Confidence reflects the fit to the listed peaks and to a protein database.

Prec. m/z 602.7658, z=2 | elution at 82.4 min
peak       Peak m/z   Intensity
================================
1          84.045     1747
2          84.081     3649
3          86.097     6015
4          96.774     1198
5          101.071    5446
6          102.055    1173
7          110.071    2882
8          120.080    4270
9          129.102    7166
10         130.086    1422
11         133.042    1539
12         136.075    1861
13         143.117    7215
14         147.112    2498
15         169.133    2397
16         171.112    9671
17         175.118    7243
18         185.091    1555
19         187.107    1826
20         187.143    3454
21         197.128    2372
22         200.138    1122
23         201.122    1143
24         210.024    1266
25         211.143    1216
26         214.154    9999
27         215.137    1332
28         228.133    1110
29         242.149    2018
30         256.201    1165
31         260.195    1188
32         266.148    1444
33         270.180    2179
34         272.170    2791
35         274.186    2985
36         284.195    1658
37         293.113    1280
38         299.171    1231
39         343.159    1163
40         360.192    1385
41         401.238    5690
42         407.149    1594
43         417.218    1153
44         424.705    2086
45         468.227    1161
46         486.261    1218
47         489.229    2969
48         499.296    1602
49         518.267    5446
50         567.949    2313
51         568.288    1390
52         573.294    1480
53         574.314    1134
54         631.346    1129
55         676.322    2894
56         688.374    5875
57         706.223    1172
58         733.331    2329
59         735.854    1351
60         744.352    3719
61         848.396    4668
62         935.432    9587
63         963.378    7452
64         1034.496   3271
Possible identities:
1) [+57.0215]-ALDDC[+57.0215]SPDVR (low, 55%)
Measured neutral mass: 1203.517 Da
Interpreted peaks:
175.118,y1 +R
274.186,y2 +V
486.261,y4 +PD
573.294,y5 +S
733.331,y6 +C[+57.0215]
963.378,y8 +DD
242.149,b2 +[+57.0215]-AL
101.071,a1
214.154,a2
86.097,L/I immonium
133.042,C(cam) immonium

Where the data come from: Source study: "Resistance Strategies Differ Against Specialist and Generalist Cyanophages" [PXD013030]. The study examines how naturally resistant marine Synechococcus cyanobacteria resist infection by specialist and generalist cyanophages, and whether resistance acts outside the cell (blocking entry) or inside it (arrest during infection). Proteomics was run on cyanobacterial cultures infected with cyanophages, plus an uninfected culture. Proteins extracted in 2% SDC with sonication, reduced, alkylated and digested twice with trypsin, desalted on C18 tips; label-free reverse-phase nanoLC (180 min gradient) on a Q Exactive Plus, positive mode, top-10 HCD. The proteins were cleaved with trypsin. Note that fragmentation was by HCD.